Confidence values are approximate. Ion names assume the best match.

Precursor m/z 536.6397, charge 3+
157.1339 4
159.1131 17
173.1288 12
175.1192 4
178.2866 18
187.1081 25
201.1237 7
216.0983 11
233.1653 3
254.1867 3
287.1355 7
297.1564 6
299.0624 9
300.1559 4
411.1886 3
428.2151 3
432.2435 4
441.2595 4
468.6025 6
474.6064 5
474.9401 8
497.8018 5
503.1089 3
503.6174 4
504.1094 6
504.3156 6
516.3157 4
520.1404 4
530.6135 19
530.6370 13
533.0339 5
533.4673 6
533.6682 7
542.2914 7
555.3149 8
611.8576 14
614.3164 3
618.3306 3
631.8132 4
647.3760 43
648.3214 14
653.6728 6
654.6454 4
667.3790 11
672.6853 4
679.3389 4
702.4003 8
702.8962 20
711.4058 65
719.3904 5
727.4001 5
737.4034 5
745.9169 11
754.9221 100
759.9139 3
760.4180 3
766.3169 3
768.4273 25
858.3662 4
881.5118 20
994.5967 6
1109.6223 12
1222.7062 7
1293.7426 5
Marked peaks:
- 159.1131: a2
- 187.1081: b2
- 216.0983: int. SQ
- 287.1355: int. SQA
- 297.1564: b3-H2O
- 300.1559: int. ALD
- 428.2151: int. QALD
- 441.2595: y7(2+)
- 474.6064: y12(3+)
- 474.9401: y12(3+)+i
- 497.8018: y8(2+)
- 503.6174: y13(3+)
- 504.3156: y4
- 530.6370: precursor-H2O(3+)
- 555.3149: y9(2+)
- 611.8576: y10(2+)
- 614.3164: b6
- 647.3760: y11(2+)
- 667.3790: y5
- 702.4003: y12-H2O(2+)
- 702.8962: y12-NH3(2+)
- 711.4058: y12(2+)
- 727.4001: b7
- 745.9169: y13-H2O(2+)
- 754.9221: y13(2+)
- 768.4273: y6
- 881.5118: y7
- 994.5967: y8
- 1109.6223: y9
- 1222.7062: y10
- 1293.7426: y11
Ranking:
* VSQALDILTYTNK(me)K (0.80)
* VSQALDILTYTNKK(me) (0.05)
Same sequence; the site is what is uncertain.
Source protein: Large ribosomal subunit protein uL22 (rplV, P61177); Location: 29-42; Measured neutral mass: 1606.897 Da

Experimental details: The sample comes from Escherichia coli. Sample details: fraction: peptide SEC fraction 9. Cleavage enzyme: trypsin. Setup: Orbitrap Fusion Lumos, HCD.